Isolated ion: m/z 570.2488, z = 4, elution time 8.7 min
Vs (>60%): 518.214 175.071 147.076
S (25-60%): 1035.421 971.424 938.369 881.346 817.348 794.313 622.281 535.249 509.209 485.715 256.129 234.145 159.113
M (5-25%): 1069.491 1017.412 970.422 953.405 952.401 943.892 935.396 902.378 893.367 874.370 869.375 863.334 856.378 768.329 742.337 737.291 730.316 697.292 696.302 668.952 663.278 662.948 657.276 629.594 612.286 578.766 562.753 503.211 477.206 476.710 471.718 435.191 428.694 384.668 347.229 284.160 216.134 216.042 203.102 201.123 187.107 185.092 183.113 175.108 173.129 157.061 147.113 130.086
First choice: SSVTTAGHHHNNPGSGY(+79.97)M(+15.99)LSK
Assignment confidence: 99%
Modifications: phosphorylation on Y17 and oxidation on M18 | Calculated mass: 2276.9634 Da | Error: +1.2 ppm | Bonds covered: 11 of 20 | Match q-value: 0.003 | From protein: Glutamate receptor ionotropic, NMDA 2B (Grin2b, Q01097) | Protein's organism: Mus musculus | Observed mass: 2276.966 Da | Order taken from the database: T5-N12, Y17-M18
Peak assignments: 130.09 [y1-NH3], 147.08 [a2], 147.11 [y1], 157.06 [b2-H2O], 159.11 [int. SV-CO], 173.13 [int. VT-CO], 175.07 [b2], 175.11 [int. TT-CO], 183.11 [int. VT-H2O], 185.09 [int. TT-H2O], 187.11 [int. SV], 201.12 [int. VT], 203.10 [int. TT], 216.04 [immonium Y(ph)], 216.13 [y2-H2O], 234.15 [y2], 256.13 [b3-H2O], 347.23 [y3], 503.21 [int. HHNN], 509.21 [y9-H2O++], 518.21 [y9++], 622.28 [b12++], 668.95 [y18+++], 730.32 [y6-CH4SO], 737.29 [y5], 794.31 [y6], 817.35 [y7-CH4SO], 863.33 [y7-H2O], 874.37 [y8-CH4SO], 881.35 [y7], 893.37 [y16-NH3++], 938.37 [y8], 943.89 [y17-NH3++], 952.40 [y17++], 971.42 [y9-CH4SO], 1017.41 [y9-H2O], 1035.42 [y9]

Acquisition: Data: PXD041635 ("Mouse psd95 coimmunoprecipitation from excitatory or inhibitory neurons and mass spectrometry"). Biological source: Mus musculus. GFP nanobody immunoisolation; DTT reduction, IAA alkylation, TCA/acetone precipitation, trypsin/LysC digestion, HLB desalting; 20% of peptides analysed by nano-LC-MS/MS on a Q Exactive Plus with an 85 min gradient. Recorded for this sample: genotype: PSD95-GFP knock-in, Cre in CaMKII excitatory neurons; neuron type: excitatory; extract: GFP nanobody pull-down of PSD95 complexes. The sample was digested using trypsin. Fragmentation type: HCD.